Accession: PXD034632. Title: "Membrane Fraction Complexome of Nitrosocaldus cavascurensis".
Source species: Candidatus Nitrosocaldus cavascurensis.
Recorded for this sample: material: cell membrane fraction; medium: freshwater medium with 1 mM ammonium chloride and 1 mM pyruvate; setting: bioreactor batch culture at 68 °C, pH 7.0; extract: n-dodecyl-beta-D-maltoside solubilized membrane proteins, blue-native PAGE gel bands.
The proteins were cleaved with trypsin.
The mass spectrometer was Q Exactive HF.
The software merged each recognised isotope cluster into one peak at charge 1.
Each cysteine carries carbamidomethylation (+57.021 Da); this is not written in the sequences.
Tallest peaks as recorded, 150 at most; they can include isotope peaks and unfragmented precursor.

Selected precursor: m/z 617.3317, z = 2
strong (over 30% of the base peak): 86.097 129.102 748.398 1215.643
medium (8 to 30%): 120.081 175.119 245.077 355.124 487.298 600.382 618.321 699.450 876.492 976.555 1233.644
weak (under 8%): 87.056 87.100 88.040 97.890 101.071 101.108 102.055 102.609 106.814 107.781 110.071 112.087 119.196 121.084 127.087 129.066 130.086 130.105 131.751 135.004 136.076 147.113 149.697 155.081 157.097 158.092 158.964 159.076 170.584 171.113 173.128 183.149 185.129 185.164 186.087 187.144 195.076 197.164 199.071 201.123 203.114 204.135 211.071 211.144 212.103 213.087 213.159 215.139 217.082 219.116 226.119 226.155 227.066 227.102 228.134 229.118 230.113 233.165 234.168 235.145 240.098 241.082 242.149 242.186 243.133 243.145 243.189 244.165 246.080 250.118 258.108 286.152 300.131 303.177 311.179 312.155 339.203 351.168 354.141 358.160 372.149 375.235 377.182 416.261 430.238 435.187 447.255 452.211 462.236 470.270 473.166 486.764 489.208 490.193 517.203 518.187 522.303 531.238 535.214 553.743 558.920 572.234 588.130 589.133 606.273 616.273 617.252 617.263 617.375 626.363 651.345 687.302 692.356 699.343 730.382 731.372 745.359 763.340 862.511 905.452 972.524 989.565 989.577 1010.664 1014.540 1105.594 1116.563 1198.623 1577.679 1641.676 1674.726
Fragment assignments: immonium L/I at 86.097 | immonium N at 87.056 | immonium L/I 13C at 87.100 | a1 at 101.071 | immonium E at 102.055 | immonium R-NH3 at 112.087 | immonium Y at 136.076 | y1-NH3 at 158.092 | y1 at 175.119 | a2 at 230.113 | b2-H2O at 240.098 | b2-NH3 at 241.082 | b2 at 258.108 | y2-NH3 at 286.152 | y2 at 303.177 | b3-H2O at 354.141 | b3-NH3 at 355.124 | b3 at 372.149 | internal NYV at 377.182 | y3 at 416.261 | internal YVIA at 447.255 | y4-NH3 at 470.270 | y4 at 487.298 | b4-H2O at 517.203 | b4-NH3 at 518.187 | b4 at 535.214 | y5 at 600.382 | y6 at 699.450 | y7 at 862.511 | y8 at 976.555 | y9 at 1105.594 | precursor at 1233.644
Interpretation: QENYVIAIQR
Certainty: near certain, 99%
Competing matches: none
Modifications: none; Elemental formula: C54H88N16O17; Calculated monoisotopic mass: 1232.6513 Da; Error: -2.0 ppm; Bond coverage: 9 of 9; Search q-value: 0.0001; Taxon: Candidatus Nitrosocaldus